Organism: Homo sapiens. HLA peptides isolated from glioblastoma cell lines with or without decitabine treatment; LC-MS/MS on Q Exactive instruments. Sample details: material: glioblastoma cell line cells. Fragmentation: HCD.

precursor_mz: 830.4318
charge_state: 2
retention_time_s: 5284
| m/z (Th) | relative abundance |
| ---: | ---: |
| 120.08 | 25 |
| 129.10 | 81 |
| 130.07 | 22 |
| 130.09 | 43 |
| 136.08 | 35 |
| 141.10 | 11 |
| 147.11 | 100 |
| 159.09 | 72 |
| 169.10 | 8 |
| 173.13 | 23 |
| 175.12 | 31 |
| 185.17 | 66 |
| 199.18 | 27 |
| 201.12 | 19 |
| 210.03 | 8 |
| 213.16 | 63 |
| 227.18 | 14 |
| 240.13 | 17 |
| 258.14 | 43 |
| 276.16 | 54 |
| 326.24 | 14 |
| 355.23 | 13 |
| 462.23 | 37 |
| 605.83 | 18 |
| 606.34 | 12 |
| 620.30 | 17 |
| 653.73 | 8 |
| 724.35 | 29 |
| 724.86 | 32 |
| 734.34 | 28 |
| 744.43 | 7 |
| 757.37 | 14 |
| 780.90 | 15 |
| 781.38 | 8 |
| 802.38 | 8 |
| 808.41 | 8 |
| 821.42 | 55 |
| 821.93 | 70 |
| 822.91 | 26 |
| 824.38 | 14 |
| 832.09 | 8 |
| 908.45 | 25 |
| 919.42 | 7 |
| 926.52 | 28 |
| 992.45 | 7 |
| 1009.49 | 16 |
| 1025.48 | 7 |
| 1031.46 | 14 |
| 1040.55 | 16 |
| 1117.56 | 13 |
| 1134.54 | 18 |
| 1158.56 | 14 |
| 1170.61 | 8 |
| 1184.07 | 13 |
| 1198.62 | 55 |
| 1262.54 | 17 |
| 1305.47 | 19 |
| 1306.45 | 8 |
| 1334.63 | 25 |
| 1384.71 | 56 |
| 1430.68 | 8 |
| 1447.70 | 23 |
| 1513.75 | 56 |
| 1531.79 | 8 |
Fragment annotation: 129.10 y1-H2O+ | 130.09 y1-NH3+ | 147.11 y1+ | 159.09 Imm-W | 185.17 a2+ | 199.18 internal II-CO | 213.16 b2+ | 227.18 internal II | 258.14 y2-H2O+ | 276.16 y2+ | 326.24 b3+ | 462.23 y3+ | 620.30 y5+ | 724.35 y11++ | 724.86 y11++ isotope | 734.34 y6+ | 757.37 b12++ | 780.90 y12++ | 821.42 precursor-H2O++ | 821.93 precursor-NH3++ | 926.52 b7+ | 992.45 y8+ | 1040.55 b8+ | 1198.62 b10+ | 1334.63 y10+ | 1384.71 b11+ | 1430.68 y11-NH3+ | 1447.70 y11+ | 1513.75 b12+
Candidates, best first:
1) VIIWREENGTWEK: very strong
Molecular formula: C76H114N20O22
Theoretical neutral mass: 1658.8417 Da
Bond coverage: 9 of 12
Protein match: Protein SEC13 homolog (SEC13, P55735)
Order taken from the database: W4-R5, G9-T10